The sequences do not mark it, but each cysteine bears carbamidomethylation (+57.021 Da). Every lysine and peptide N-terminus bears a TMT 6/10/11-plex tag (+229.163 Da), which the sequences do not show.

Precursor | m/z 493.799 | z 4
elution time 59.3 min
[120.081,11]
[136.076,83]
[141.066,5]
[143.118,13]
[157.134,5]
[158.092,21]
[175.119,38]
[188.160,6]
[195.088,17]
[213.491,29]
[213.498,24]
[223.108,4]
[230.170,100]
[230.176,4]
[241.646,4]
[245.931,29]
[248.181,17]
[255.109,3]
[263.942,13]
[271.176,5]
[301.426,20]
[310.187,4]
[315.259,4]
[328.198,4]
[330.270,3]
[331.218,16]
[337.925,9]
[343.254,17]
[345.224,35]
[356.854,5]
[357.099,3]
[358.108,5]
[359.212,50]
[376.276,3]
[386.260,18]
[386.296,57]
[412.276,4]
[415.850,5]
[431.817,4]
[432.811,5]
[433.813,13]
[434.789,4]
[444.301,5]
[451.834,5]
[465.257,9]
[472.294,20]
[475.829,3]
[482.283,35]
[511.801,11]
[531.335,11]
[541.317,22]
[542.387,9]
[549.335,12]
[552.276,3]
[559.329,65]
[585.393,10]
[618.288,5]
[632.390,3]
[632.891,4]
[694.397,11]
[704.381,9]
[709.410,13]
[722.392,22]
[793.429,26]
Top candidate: EISYAIKNIHGIR
Estimated probability: 99%
Intensity explained: 63%; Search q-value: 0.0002; Order taken from the database: I6-K7, N8-I9, G11-I12
Peaks accounted for: 175.119 is y1+; 345.224 is y3+; 482.283 is y4+; 241.646 is y4++; 709.410 is y6+; 359.212 is b1+; 472.294 is b2+; 559.329 is b3+; 722.392 is b4+; 793.429 is b5+; 632.390 is b7++; 158.092 is y1-NH3+; 271.176 is y2-NH3+; 328.198 is y3-NH3+; 465.257 is y4-NH3+; 541.317 is b3-H2O+; 704.381 is b4-H2O+; 331.218 is a1+; 444.301 is a2+; 531.335 is a3+; 694.397 is a4+; 195.088 is internal HG; 542.387 is internal AIK; 585.393 is internal IKN; 136.076 is Imm-Y; 230.170 is cleaved tag; 632.891 is b7++ iso1

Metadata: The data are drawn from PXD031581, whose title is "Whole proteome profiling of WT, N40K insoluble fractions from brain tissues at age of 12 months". The sample analysed here came from Mus musculus. The sample: run type: fraction series; material: hippocampus; time: 12 months of age; extract: RIPA-insoluble fraction (8 M urea, 2% SDS); tmt mix: wild type and N40K transgenic; fraction: 30. Digested with trypsin. Setup: Q Exactive HF, HCD.